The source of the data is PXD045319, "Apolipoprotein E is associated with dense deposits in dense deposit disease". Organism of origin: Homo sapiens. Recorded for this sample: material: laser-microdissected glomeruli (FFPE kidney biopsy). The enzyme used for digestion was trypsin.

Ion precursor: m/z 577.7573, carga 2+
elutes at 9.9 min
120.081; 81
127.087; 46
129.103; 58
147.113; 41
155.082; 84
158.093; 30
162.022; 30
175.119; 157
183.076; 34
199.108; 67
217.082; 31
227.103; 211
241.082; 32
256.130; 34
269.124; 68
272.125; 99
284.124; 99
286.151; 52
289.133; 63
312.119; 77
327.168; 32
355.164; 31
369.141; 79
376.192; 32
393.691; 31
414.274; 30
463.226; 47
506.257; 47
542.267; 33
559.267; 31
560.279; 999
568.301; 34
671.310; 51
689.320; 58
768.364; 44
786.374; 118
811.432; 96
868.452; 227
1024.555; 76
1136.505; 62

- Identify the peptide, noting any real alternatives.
  (-17.03)-QEAGPEPSGSGR
Confidence in the match: secure

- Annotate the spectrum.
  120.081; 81 [?]
127.087; 46 [GP-CO internal]
129.103; 58 [?]
147.113; 41 [?]
155.082; 84 [GP internal]
158.093; 30 [y1-NH3]
162.022; 30 [?]
175.119; 157 [y1]
183.076; 34 [?]
199.108; 67 [PE-CO internal]
217.082; 31 [?]
227.103; 211 [PE internal]
241.082; 32 [b2]
256.130; 34 [?]
269.124; 68 [?]
272.125; 99 [?]
284.124; 99 [a3]
286.151; 52 [?]
289.133; 63 [?]
312.119; 77 [b3]
327.168; 32 [?]
355.164; 31 [EAGP internal]
369.141; 79 [b4]
376.192; 32 [y4]
393.691; 31 [y8²⁺]
414.274; 30 [?]
463.226; 47 [y5]
506.257; 47 [?]
542.267; 33 [y6-H2O]
559.267; 31 [?]
560.279; 999 [y6]
568.301; 34 [?]
671.310; 51 [y7-H2O]
689.320; 58 [y7]
768.364; 44 [y8-H2O]
786.374; 118 [y8]
811.432; 96 [?]
868.452; 227 [?]
1024.555; 76 [?]
1136.505; 62 [?]

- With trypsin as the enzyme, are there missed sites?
  None present.

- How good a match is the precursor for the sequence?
  By calculation the m/z is 577.7573, which means an error of +0.1 ppm.

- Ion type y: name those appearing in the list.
  y1, y4, y5, y6, y7 and y8.

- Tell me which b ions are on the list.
  b2, b3 and b4.